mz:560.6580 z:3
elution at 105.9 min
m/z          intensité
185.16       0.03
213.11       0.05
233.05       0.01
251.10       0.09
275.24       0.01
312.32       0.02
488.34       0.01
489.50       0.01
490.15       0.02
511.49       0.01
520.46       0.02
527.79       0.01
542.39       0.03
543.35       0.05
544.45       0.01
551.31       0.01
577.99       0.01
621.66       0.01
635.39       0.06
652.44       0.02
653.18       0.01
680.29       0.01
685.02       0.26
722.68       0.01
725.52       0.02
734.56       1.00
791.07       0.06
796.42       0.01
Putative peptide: VLVVDDEHSIVTLLK - highly likely, 90%
Mods: none; Chemical formula: C76H130N18O24; Calculated mass: 1678.9505 Da; Mass error: +1.0 ppm; Intensity explained: 78%; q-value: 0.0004; Measured neutral mass: 1678.952 Da
Explained peaks: a2 185.16, b2 213.11, y11^2 635.39, y12^2 685.02, y13^2 734.56, y14^2 791.07

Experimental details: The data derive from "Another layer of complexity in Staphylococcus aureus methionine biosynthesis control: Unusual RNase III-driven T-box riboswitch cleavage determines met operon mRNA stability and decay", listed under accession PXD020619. The analysed material came from Staphylococcus aureus subsp. aureus str. Newman. Recorded for this sample: strain: Newman; material: cells; medium: chemically defined medium without methionine; treatment: methionine addition after methionine deprivation; dose: 10 mM methionine; time: 240 min after methionine addition; method: Orbitrap Elite, label-free. The protease used was trypsin. Fragmented using CID. MS2 resolution: low (0.5 m/z tolerance).